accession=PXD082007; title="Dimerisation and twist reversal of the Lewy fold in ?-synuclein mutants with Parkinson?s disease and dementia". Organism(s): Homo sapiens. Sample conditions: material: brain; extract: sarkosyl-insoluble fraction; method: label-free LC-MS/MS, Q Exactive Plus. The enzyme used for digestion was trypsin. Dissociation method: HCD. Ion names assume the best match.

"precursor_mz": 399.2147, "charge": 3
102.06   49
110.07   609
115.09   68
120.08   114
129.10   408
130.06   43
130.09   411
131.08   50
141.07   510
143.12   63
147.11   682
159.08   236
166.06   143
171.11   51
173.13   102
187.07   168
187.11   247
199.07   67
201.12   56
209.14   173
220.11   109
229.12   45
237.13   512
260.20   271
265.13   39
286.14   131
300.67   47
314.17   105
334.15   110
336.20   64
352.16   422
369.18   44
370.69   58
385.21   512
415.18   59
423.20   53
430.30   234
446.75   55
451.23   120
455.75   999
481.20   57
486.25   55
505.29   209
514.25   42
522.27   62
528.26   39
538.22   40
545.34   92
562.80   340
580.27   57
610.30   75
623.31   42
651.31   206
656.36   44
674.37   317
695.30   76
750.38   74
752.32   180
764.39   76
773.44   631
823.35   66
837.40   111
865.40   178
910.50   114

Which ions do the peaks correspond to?
147.11 y1 +K
260.20 y2 +I
430.30 y4 +GL
674.37 y6 +ED
773.44 y7 +V
910.50 y8 +H
455.75 y8²⁺
505.29 y9²⁺ +V
562.80 y10²⁺ +D
187.07 b2 +AD
286.14 b3 +V
423.20 b4 +H
522.27 b5 +V
651.31 b6 +E
823.35 b8 +DG
129.10 y1-H2O
130.09 y1-NH3
656.36 y6-H2O
446.75 y8-H2O²⁺
159.08 a2
623.31 a6
143.12 internal GL-CO
171.11 internal GL
201.12 internal VE-CO
209.14 internal VH-CO
229.12 internal VE
237.13 internal VH
336.20 internal VHV
352.16 internal DVH
415.18 internal EDGL
451.23 internal DVHV
481.20 internal HVED
102.06 immonium E
110.07 immonium H

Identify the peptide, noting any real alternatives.
ADVHVEDGLIK, probability 99%

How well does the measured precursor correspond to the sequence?
We calculate m/z 399.2154, so the error is -1.8 ppm.

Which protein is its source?
Dihydropyrimidinase-related protein 4 (DPYSL4, O14531), residues 33 to 43.